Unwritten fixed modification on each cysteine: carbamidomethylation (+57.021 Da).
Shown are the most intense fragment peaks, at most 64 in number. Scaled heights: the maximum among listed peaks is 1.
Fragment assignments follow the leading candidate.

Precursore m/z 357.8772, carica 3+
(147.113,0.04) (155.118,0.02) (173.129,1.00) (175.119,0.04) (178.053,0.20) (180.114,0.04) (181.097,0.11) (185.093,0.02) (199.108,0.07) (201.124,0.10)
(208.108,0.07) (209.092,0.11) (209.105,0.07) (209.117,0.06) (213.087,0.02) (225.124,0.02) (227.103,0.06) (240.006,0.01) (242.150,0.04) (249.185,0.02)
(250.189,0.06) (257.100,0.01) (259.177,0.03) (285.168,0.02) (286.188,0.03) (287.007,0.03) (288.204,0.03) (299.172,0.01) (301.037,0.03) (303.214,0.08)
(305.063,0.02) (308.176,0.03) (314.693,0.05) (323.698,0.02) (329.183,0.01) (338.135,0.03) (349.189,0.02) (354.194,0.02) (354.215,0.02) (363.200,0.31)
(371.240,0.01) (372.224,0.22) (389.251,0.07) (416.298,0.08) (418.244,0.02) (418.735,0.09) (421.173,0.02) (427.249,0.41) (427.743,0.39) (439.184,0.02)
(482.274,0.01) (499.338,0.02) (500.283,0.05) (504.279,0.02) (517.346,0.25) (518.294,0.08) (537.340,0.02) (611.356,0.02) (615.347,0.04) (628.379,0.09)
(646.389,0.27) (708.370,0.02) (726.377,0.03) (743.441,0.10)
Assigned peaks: 147.113 (y(1) +K) | 303.214 (y(2) +R) | 416.298 (y(3) +L) | 517.346 (y(4) +T) | 259.177 (y(4)^2+) | 646.389 (y(5) +E) | 323.698 (y(5)^2+) | 743.441 (y(6) +P) | 372.224 (y(6)^2+) | 201.124 (b(2) +SL) | 329.183 (b(3) +Q) | 286.188 (y(2)-NH3) | 499.338 (y(4)-H2O) | 628.379 (y(5)-H2O) | 314.693 (y(5)-H2O^2+) | 427.249 (y(7)-H2O^2+) | 427.743 (y(7)-NH3^2+) | 173.129 (a(2)) | 199.108 (int(PE-CO)) | 209.092 (int(PE-H2O)) | 227.103 (int(PE)) | 242.150 (int(LQ)) | 371.240 (int(TLR)) | 500.283 (int(ETLR))
Sequence: SLQPETLRK - 0.99
Chemical formula: C46H82N14O15; Monoisotopic mass: 1070.6084 Da; Error: +1.3 ppm; Intensity explained: 66%; Bonds covered: 7 of 8; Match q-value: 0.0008; Neutral mass: 1070.610 Da; Termini: one end was not made by the enzyme; Order not shown by the fragments: S1-L2

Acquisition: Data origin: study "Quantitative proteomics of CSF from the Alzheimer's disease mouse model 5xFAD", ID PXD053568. Species sampled: Mus musculus. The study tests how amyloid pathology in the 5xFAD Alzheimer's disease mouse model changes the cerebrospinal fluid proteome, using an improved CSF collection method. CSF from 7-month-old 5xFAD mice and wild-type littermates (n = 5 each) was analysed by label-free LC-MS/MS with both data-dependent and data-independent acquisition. The sample: material: cerebrospinal fluid. The sample was digested using trypsin. Tandem mass spectra were obtained on Q Exactive HF by means of HCD fragmentation.